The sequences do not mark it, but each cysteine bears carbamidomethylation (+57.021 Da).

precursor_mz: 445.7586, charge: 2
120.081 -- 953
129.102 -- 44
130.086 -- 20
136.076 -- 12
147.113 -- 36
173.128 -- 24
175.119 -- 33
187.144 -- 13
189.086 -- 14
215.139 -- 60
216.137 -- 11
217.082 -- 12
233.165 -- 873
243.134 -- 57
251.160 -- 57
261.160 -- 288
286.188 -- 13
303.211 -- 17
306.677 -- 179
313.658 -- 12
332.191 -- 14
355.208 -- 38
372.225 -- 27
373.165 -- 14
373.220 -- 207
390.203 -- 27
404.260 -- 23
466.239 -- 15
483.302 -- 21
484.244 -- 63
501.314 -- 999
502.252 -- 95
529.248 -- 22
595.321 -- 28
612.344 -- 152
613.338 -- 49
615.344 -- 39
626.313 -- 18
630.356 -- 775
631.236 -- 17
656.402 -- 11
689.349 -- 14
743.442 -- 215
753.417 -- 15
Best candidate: FLEPTRK
How sure: near certain, 99%
Elemental formula: C41H67N11O11; Monoisotopic mass: 889.5022 Da; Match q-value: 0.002; From protein: Plasminogen (PLG, P00747); Taxon: Homo sapiens; Measured neutral mass: 889.503 Da; Peptide ends: one end was not made by the enzyme
Assignments:
- Imm-F, 120.081
- y1-H2O, 129.102
- y1-NH3, 130.086
- y1, 147.113
- internal-LE-CO, 215.139
- a2, 233.165
- internal-LE, 243.134
- y4^2, 251.160
- b2, 261.160
- y2-NH3, 286.188
- y2, 303.211
- y5-H2O^2, 306.677
- internal-PTR, 355.208
- y6^2, 372.225
- b3, 390.203
- y3, 404.260
- y4-H2O, 483.302
- y4, 501.314
- y5-H2O, 612.344
- y5-NH3, 613.338
- y5, 630.356
- y6, 743.442

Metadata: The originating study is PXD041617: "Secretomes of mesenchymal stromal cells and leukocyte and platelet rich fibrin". The sample originates from Homo sapiens. Enzymatic digestion was performed using trypsin. Instrument = LTQ Orbitrap Elite; fragmentation = HCD.